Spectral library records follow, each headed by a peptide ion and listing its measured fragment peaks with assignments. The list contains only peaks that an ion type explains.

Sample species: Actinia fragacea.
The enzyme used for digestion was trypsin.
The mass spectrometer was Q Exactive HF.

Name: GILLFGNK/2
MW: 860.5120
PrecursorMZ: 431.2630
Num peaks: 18
120.081 399 imm(F)
129.102 315 y1-H2O+
130.086 75 y1-NH3+
143.118 999 a2+
147.113 194 y1+
171.112 313 b2+
199.180 237 int IL-CO
205.097 31 int FG
227.175 110 int IL
244.128 33 y2-NH3+
261.155 110 y2+
284.196 132 b3+
318.176 288 y3+
319.140 35 int FGN
448.217 47 y4-NH3+
465.244 530 y4+
578.328 360 y5+
691.411 385 y6+
Match confidence: very strong, 99%

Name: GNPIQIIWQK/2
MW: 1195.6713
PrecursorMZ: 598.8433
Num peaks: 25
101.071 314 imm(Q)
129.102 477 y1-H2O+
130.086 277 y1-NH3+
147.112 537 y1+
155.044 207 b2-NH3+
159.091 295 imm(W)
172.071 450 b2+
241.128 173 a3+
252.097 163 b3-NH3+
258.144 209 y2-NH3+
269.123 336 b3+
275.171 290 y2+
339.202 652 int PIQ
355.232 277 int IQI
365.181 188 b4-NH3+
452.286 339 int PIQI
461.249 894 y3+
513.309 677 y8++
565.368 221 int PIQII
574.332 434 y4+
687.417 440 y5+
798.451 510 y6-NH3+
815.474 999 y6+
928.559 373 y7+
1025.607 190 y8+
Match confidence: very strong, 99%

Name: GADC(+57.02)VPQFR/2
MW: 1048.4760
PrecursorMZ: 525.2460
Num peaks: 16
101.071 155 a2+
120.080 160 imm(F)
129.065 163 b2+
133.043 94 imm(C(cam))
159.076 60 int AD-CO
175.118 157 y1+
187.071 38 int AD
226.117 83 int PQ
244.092 54 b3+
276.064 101 int DC(+57.02)
322.186 30 y2+
530.271 62 y4-NH3+
547.296 999 y4+
646.364 137 y5+
806.394 117 y6+
921.420 87 y7+
Match confidence: very strong, 99%

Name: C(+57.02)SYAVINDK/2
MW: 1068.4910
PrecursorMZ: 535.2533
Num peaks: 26
129.102 898 y1-H2O+
130.086 271 y1-NH3+
133.043 736 a1+
136.075 999 imm(Y)
143.118 236 int AV-CO
147.112 620 y1+
171.112 124 int AV
220.075 768 a2+
230.059 280 b2-H2O+
235.107 285 int YA
248.070 513 b2+
262.139 294 y2+
322.139 188 int SYA
334.175 173 int YAV
343.160 158 int IND
359.155 234 y3-NH3+
376.181 697 y3+
393.122 264 b3-H2O+
411.132 382 b3+
472.240 124 y4-NH3+
489.265 692 y4+
526.247 126 parent-H2O++
588.333 540 y5+
659.371 730 y6+
822.432 620 y7+
909.464 226 y8+
Match confidence: very strong, 99%

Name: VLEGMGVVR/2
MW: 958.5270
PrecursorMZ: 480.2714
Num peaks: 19
102.055 24 imm(E)
104.053 21 imm(M)
175.119 101 y1+
185.164 700 a2+
213.159 254 b2+
215.138 59 int LE-CO
243.133 44 int LE
257.160 39 y2-NH3+
274.186 49 y2+
300.155 21 int LEG
373.255 18 y3+
375.132 13 int EGMG
430.276 151 y4+
561.316 61 y5+
601.312 17 y6-NH3+
618.337 511 y6+
729.369 96 y7-H2O+
747.379 999 y7+
860.463 194 y8+
Match confidence: very strong, 99%

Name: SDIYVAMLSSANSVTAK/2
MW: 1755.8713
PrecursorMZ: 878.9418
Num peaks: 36
129.102 82 y1-H2O+
136.075 230 imm(Y)
147.112 145 y1+
201.123 147 y2-NH3+
203.065 76 b2+
218.149 137 y2+
235.143 131 int YV-CO
249.159 68 int IY-CO
263.138 91 int YV
277.154 127 int IY
288.155 89 a3+
316.149 845 b3+
316.169 72 int AML
319.197 329 y3+
334.176 96 int YVA
447.259 84 int IYVA
451.216 210 a4+
479.211 424 b4+
491.248 73 int DIYV
505.295 110 y5+
550.287 80 a5+
560.267 61 b5-H2O+
578.279 231 b5+
619.336 164 y6+
621.320 100 a6+
631.305 88 b6-H2O+
649.317 222 b6+
690.375 164 y7+
762.348 71 b7-H2O+
777.410 393 y8+
780.357 122 b7+
864.440 999 y9+
977.525 579 y10+
1108.564 583 y11+
1179.600 981 y12+
1278.666 293 y13+
Match confidence: very strong, 99%